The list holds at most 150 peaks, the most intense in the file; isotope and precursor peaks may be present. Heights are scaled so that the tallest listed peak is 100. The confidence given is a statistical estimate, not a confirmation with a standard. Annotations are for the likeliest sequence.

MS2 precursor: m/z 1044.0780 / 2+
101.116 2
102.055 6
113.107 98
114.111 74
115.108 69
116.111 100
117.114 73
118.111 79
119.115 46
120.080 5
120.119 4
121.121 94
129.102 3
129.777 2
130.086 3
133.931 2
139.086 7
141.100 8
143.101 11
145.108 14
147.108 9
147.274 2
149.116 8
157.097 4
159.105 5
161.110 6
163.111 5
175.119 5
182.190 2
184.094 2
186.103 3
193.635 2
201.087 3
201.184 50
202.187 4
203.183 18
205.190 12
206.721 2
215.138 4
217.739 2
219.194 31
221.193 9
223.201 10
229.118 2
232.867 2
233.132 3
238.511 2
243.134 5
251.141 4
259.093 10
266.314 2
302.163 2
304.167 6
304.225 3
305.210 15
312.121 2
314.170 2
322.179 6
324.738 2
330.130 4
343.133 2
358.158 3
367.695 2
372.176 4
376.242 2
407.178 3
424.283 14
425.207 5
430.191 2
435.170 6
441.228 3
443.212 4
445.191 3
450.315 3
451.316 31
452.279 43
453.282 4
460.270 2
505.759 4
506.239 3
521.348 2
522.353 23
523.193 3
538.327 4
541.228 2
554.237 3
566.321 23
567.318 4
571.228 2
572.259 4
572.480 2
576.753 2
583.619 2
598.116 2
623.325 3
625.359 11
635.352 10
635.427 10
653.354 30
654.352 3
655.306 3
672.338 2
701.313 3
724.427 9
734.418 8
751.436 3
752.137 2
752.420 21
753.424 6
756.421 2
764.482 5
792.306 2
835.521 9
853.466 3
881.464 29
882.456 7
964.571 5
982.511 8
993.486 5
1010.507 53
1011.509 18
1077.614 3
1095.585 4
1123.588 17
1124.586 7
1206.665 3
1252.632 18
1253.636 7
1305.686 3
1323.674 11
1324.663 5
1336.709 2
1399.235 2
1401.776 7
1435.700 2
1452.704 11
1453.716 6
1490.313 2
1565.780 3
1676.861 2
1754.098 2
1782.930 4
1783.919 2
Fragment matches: 116.111 (tag reporter), 113.107 (tag reporter), 121.121 (tag reporter), 118.111 (tag reporter), 114.111 (tag reporter), 117.114 (tag reporter), 115.108 (tag reporter), 1010.507 (b6), 119.115 (tag reporter), 452.279 (b1), 451.316 (y1), 653.354 (b3), 881.464 (b5), 522.353 (y2), 566.321 (b2), 752.420 (b4), 1011.509 (b6 M+1), 1252.632 (b8), 1123.588 (b7), 305.210 (whole tag), 424.283 (a1), 1452.704 (b10), 625.359 (a3), 1323.674 (b9), 259.093 (EE internal), 724.427 (a4), 835.521 (y5), 982.511 (a6), 734.418 (b4-H2O), 1253.636 (b8 M+1), 1124.586 (b7 M+1), 753.424 (b4 M+1), 102.055 (Imm-E), 1453.716 (b10 M+1), 764.482 (y4), 243.134 (EI internal), 993.486 (b6-NH3), 372.176 (EEI internal), 330.130 (EAE internal), 538.327 (a2), 443.212 (EIEA internal), 453.282 (b1 M+1), 215.138 (EI-CO internal), 120.119 (tag reporter), 853.466 (a5), 654.352 (b3 M+1), 358.158 (VEE internal), 445.191 (SVEE internal), 201.087 (EA internal), 1565.780 (b11), 430.191 (NSVE internal), 229.118 (VE internal), 314.170 (IEA internal)
Top hit: [iTRAQ8plex]-FNSVEEIEAEIAK[iTRAQ8plex], 99%
Molecular formula: C79[13C]14H151N21[15N]2O30 | Theoretical neutral mass: 2086.1408 Da | Measured neutral mass: 2086.141 Da

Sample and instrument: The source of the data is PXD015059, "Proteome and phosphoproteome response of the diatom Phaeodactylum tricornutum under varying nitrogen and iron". Source organism: Phaeodactylum tricornutum. Enzyme used for proteolysis: trypsin. Run on LTQ Orbitrap Velos.